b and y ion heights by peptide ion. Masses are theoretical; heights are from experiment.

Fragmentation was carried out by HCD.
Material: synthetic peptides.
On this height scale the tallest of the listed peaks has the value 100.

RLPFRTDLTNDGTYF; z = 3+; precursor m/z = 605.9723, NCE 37
166.086 79 = y1
270.192 10 = b2
329.150 30 = y2
335.711 4 = b5++
386.235 2 = b6++
443.748 77 = b7++
500.290 11 = b8++
514.314 3 = b4
550.814 10 = b9++
607.836 22 = b10++
665.349 100 = b11++
670.415 1 = b5
693.860 42 = b12++
744.384 27 = b13++
825.915 4 = b14++
886.489 2 = b7

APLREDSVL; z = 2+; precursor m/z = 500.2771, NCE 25
132.102 60 = y1
169.097 5 = b2
231.170 10 = y2
282.181 1 = b3
318.202 1 = y3
341.680 2 = b6++
385.196 13 = b7++
434.730 26 = b8++
438.282 2 = b4
464.759 19 = y8++
567.325 2 = b5
682.352 8 = b6
718.373 4 = y6
769.384 64 = b7
831.457 8 = y7
868.452 100 = b8
928.510 3 = y8

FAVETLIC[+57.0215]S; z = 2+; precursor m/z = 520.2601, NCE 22
106.050 18 = y1
219.113 18 = b2
266.081 100 = y2
548.271 12 = b5
661.356 36 = b6
774.440 54 = b7

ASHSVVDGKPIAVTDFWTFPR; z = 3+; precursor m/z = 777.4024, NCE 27
175.119 9 = y1
272.172 23 = y2
296.135 44 = b3
383.167 34 = b4
419.240 17 = y3
427.221 3 = y6++
441.227 6 = b9++
482.236 38 = b5
489.754 17 = b10++
520.288 29 = y4
546.296 34 = b11++
581.304 35 = b6
581.814 37 = b12++
584.793 3 = y9++
631.349 45 = b13++
681.872 20 = b14++
696.331 39 = b7
706.367 41 = y5
725.380 100 = y12++
739.386 31 = b15++
753.353 14 = b8
789.427 3 = y13++
812.920 20 = b16++
817.938 32 = y14++
853.436 41 = y6
875.452 21 = y15++
881.448 39 = b9
905.960 4 = b17++
924.986 47 = y16++
956.484 10 = b18++
968.462 43 = y7
974.520 30 = y17++
1018.036 64 = y18++
1030.018 5 = b19++
1069.510 92 = y8
1086.565 6 = y19++
1091.584 4 = b11
1162.621 4 = b12
1168.579 48 = y9
1239.616 57 = y10
1352.700 8 = y11
1449.753 39 = y12

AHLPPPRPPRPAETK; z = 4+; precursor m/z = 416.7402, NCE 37
147.113 16 = y1
209.103 100 = b2
248.160 16 = y2
273.150 1 = y5++
322.187 18 = b3
377.203 2 = y3
383.556 1 = y10+++
406.240 2 = b11+++
415.907 7 = y11+++
419.240 1 = b4
448.253 17 = y8++
448.258 17 = y12+++
516.293 1 = b5
526.304 5 = y9++
545.293 5 = y5
574.830 20 = y10++
623.357 79 = y11++
671.883 18 = y12++
728.425 1 = y13++
798.447 3 = y7
895.500 17 = y8
1051.601 1 = y9
1148.653 1 = y10

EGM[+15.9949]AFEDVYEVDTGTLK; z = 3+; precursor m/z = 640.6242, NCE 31
147.113 62 = y1
260.197 16 = y2
334.107 28 = b3
405.144 16 = b4
513.261 26 = y9++
552.212 22 = b5
634.341 73 = y6
733.409 100 = y7
796.282 38 = b7
862.452 66 = y8
895.350 35 = b8
1025.515 54 = y9

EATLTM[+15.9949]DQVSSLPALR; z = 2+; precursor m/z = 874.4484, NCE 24
175.119 10 = y1
201.087 2 = b2
288.203 4 = y2
302.135 11 = b3
359.240 4 = y3
415.219 4 = b4
456.293 100 = y4
516.266 4 = b5
569.377 12 = y5
616.819 2 = y11++
656.409 15 = y6
663.302 3 = b6
667.343 12 = y12++
723.885 9 = y13++
743.441 50 = y7
774.409 11 = y14++
778.329 3 = b7
809.927 1 = y15++
842.509 16 = y8
906.387 4 = b8
970.568 9 = y9
1005.456 8 = b9
1085.595 16 = y10
1092.488 3 = b10
1179.520 1 = b11
1232.630 15 = y11
1292.604 5 = b12
1333.678 22 = y12
1389.657 1 = b13
1446.762 2 = y13
1460.694 1 = b14
1547.810 1 = y14
1573.778 1 = b15